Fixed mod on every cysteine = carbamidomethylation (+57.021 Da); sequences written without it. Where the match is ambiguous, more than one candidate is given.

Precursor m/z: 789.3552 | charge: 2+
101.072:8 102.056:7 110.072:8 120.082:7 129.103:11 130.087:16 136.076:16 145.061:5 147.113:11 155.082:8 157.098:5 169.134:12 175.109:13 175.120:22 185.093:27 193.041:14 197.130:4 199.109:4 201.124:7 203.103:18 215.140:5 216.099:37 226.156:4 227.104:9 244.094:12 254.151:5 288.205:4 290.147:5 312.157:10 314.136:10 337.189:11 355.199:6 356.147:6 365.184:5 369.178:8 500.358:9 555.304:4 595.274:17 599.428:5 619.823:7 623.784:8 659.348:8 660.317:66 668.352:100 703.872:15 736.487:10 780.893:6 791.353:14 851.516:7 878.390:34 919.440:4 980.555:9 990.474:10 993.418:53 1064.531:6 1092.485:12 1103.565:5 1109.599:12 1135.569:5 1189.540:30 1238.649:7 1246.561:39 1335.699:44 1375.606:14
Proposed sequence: TTEGPVDSMPCLDR
How sure: 0.99
Competing matches: none
Chemical formula: C63H104N18O25S2
Matched intensity: 47%
Bonds covered: 10 of 13
Protein match: Transforming acidic coiled-coil-containing protein 2 (TACC2, O95359)
Location: 1318-1331
Organism: Homo sapiens
Observed mass: 1576.696 Da
Marked peaks: 660.317: y5; 993.418: y8; 1246.561: y11; 878.390: y7; 1189.540: y10; 185.093: b2-H2O; 175.120: y1; 203.103: b2; 595.274: y10 2+; 1375.606: y12; 791.353: y6; 175.109: a2; 1092.485: y9; 169.134: int. PV-CO; 314.136: b3-H2O; 312.157: int. PVD; 155.082: int. GP; 369.178: int. GPVD; 623.784: y11 2+; 102.056: E immonium; 290.147: y2; 254.151: int. GPV; 197.130: int. PV

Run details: The material is from Homo sapiens. Sample conditions: material: saliva; clinical group: healthy. Enzymatic digestion was performed using trypsin. The method of fragmentation was HCD.